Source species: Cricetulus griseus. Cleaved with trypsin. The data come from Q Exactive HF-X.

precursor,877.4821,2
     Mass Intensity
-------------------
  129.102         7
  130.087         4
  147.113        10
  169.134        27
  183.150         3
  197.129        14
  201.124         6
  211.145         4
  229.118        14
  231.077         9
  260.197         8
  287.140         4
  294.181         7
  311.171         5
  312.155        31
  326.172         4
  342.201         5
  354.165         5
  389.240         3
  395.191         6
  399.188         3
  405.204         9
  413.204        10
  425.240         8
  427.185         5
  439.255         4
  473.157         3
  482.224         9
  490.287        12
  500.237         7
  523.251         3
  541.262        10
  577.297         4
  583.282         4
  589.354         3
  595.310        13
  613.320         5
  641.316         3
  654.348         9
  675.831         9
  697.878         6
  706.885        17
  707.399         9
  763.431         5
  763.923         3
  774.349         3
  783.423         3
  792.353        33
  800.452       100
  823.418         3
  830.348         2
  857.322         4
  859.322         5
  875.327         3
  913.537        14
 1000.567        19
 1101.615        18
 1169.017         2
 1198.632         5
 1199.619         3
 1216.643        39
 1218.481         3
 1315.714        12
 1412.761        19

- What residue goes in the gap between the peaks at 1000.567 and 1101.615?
  They sit 101.048 apart, and that matches threonine (T) (residue mass 101.048).

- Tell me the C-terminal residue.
  Lysine (K)

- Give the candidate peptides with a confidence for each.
  LDLPVN[Deamidated]TSIPNVTEIK (very strong, 99%)

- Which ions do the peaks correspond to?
  y1 147.11
y2 260.20
y3 389.24
y4 490.29
y5 589.35
y7 800.45
y8 913.54
y9 1000.57
y10 1101.62
y11 1216.64
y12 1315.71
y13 1412.76
y13 2+ 706.89
y14 2+ 763.43
b2 229.12
b3 342.20
b4 439.26
y1-H2O 129.10
y1-NH3 130.09
y7-NH3 783.42
y11-H2O 1198.63
y11-NH3 1199.62
y13-H2O 2+ 697.88
b8-H2O 823.42
a2 201.12
int(PV-CO) 169.13
int(LP-CO) 183.15
int(PV) 197.13
int(LP) 211.15
int(PNV) 311.17
int(PVN[Deamidated]) 312.16
int(DLP) 326.17
int(PVN[Deamidated]T) 413.20
int(DLPV) 425.24
int(PVN[Deamidated]TS) 500.24
int(PNVTE) 541.26
int(PVN[Deamidated]TSI) 613.32
int(PNVTEI) 654.35